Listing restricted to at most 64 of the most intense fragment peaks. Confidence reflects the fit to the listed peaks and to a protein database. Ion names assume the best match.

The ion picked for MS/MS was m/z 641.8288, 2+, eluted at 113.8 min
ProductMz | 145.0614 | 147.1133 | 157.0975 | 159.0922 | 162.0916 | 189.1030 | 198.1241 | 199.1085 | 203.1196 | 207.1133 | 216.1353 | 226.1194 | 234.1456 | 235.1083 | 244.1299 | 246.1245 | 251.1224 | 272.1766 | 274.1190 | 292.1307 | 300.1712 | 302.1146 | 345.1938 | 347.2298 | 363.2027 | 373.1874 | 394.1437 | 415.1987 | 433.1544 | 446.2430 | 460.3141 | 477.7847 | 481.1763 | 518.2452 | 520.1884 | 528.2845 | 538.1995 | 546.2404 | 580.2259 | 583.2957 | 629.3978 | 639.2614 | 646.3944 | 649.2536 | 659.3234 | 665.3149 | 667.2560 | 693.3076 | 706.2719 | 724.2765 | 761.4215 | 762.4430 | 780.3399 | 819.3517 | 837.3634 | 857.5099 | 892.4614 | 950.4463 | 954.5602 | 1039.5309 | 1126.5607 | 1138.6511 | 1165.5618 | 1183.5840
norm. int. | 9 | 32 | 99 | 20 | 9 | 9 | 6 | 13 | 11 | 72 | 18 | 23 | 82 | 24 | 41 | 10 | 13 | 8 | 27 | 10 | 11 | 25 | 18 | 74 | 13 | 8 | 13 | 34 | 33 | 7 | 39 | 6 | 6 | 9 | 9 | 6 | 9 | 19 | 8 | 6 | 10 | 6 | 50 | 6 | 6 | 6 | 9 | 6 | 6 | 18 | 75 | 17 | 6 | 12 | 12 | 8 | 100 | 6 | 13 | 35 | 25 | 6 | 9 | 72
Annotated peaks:
145.0614 → int(GS)
147.1133 → y1
157.0975 → b2
159.0922 → immonium W
207.1133 → int(SF-CO)
216.1353 → a3
226.1194 → b3-H2O
234.1456 → y2
235.1083 → int(SF)
244.1299 → b3
272.1766 → int(WI-CO)
274.1190 → int(DW-CO)
292.1307 → int(GSF)
300.1712 → int(WI)
302.1146 → int(DW)
347.2298 → y3
373.1874 → b4-H2O
394.1437 → int(FMD)
415.1987 → int(DWI)
433.1544 → int(MDW)
460.3141 → y4
481.1763 → int(SFMD)
528.2845 → int(DWIL)
546.2404 → int(MDWI)
580.2259 → int(FMDW)
583.2957 → y10-H2O(2+)
646.3944 → y5
761.4215 → y6
892.4614 → y7
1039.5309 → y8
1126.5607 → y9
1183.5840 → y10
Candidates, best first:
* VGSFMDWILSK, 99%
Modified residues: none
Theoretical neutral mass: 1281.6427 Da
Share of listed intensity explained: 78%
Backbone bonds with an ion: 10 of 10
Stretches of unproven order: none

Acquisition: The specimen is from Bombyx mori. The enzyme used for digestion was trypsin. The mass spectrometer used was Orbitrap Exploris 480, with HCD as the fragmentation method.